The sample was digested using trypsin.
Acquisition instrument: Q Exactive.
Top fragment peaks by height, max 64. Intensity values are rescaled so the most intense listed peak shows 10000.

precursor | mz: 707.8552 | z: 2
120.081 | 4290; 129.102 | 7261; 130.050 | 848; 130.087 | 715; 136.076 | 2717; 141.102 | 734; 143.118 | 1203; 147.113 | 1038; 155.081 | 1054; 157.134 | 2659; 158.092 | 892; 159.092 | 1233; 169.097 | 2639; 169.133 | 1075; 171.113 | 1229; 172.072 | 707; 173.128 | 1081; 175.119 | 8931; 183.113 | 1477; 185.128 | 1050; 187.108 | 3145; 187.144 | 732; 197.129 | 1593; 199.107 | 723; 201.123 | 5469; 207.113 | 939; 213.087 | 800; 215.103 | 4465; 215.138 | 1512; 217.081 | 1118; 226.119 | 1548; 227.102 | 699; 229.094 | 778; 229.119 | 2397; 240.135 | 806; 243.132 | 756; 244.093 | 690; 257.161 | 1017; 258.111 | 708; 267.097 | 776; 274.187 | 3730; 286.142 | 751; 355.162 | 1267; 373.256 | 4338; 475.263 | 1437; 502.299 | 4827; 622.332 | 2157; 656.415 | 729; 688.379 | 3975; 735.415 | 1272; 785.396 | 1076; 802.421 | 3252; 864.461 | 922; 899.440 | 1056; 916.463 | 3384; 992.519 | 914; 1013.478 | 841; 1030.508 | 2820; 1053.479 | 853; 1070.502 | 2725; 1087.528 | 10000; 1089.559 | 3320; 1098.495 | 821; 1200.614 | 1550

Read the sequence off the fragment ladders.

The neutral mass of the precursor (m/z 707.8552, 2+) is 1413.696 Da.

The y ions, taken from the C-terminus, build up from water plus a proton (19.018):
y1 175.119: +156.101 = R
y2 274.187: +99.068 = V
y3 373.256: +99.069 = V
y4 502.299: +129.043 = E
y5 688.379: +186.080 = W
y6 802.421: +114.042 = N
y7 916.463: +114.042 = N
y8 1030.508: +114.045 = N
y9 1087.528: +57.020 = G
y10 1200.614: +113.086 = L/I
Final y -> MH+: 214.09 = maybe D + V; order not shown

So far the sequence reads [214.09 Da]LGNNNWEVVR, with masses in place of the unread parts. Read L as L or I.

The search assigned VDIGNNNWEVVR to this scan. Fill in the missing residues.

VD accounts for the 214.09 gap (calc. 214.095).
Peptide mass: 1413.700 Da (calculated).

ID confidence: 99%
Fragment ions: 143.118 (int. IG-CO) | 158.092 (y1-NH3) | 159.092 (immonium W) | 171.113 (int. IG) | 172.072 (int. GN) | 175.119 (y1) | 187.108 (a2) | 201.123 (int. DI-CO) | 215.103 (b2) | 229.094 (int. NN) | 229.119 (int. DI) | 257.161 (y2-NH3) | 274.187 (y2) | 286.142 (int. DIG) | 373.256 (y3) | 502.299 (y4) | 688.379 (y5) | 785.396 (y6-NH3) | 802.421 (y6) | 899.440 (y7-NH3) | 916.463 (y7) | 1013.478 (y8-NH3) | 1030.508 (y8) | 1070.502 (y9-NH3) | 1087.528 (y9) | 1200.614 (y10)